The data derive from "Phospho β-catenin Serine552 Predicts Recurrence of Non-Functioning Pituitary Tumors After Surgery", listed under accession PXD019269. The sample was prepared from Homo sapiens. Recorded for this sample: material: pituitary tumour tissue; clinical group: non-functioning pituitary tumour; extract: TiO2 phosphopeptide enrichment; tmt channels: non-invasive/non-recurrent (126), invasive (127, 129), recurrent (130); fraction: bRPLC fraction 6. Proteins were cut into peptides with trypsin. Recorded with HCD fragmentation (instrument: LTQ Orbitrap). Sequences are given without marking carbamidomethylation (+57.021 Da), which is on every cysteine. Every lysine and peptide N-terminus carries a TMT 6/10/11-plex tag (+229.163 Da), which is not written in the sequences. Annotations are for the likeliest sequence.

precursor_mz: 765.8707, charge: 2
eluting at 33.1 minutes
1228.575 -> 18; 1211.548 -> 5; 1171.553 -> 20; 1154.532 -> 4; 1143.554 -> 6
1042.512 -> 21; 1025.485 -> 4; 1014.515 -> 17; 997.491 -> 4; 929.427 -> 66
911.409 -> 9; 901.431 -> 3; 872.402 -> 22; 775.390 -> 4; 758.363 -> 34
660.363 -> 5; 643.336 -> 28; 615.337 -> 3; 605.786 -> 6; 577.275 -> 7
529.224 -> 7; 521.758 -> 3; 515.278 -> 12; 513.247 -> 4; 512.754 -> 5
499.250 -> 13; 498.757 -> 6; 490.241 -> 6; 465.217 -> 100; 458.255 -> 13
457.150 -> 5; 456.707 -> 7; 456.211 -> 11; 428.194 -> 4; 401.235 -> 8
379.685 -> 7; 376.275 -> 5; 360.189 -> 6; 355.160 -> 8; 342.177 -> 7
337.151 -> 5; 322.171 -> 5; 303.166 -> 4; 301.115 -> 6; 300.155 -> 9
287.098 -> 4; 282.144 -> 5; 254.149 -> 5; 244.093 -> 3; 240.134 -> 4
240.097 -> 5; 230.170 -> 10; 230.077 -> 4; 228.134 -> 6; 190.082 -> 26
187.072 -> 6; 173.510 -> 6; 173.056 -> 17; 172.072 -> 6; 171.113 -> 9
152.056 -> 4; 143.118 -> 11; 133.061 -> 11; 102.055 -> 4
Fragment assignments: 133.061 is y1, 190.082 is y2, 303.166 is y3, 360.189 is y4, 401.235 is b3, 458.255 is b4, 515.278 is b5, 643.336 is b6, 758.363 is b7, 872.402 is b8, 929.427 is b9, 1042.512 is b10, 1171.553 is b11, 1228.575 is b12, 172.072 is y2-18, 173.056 is y2-17, 342.177 is y4-18, 911.409 is b9-18, 1025.485 is b10-17, 1154.532 is b11-17, 1211.548 is b12-17, 615.337 is a6, 901.431 is a9, 1014.515 is a10, 1143.554 is a11, 143.118 is internal GL-28, 171.113 is internal GL, 187.072 is internal EG, 228.134 is internal GLG, 230.077 is internal DN, 244.093 is internal QD, 282.144 is internal GLE-18, 287.098 is internal DNG, 300.155 is internal GLE, 301.115 is internal GQD, 102.055 is E immonium, 230.170 is cleaved tag
Peptide: GGGGGQDNGLEGLGN
Chance of being right: 0.99
Modifications: only the fixed ones | Molecular formula: C58[13C]4H100N19[15N]O25 | Calculated mass: 1529.7273 Da | Precursor error: -0.3 ppm | Explained intensity: 64% | Cleavages seen: 12 of 14 | Protein match: U1 small nuclear ribonucleoprotein 70 kDa (SNRNP70, P08621) | Protein positions: 394-408 | Species: Homo sapiens | Observed mass: 1529.727 Da | Order taken from the database: G1-G3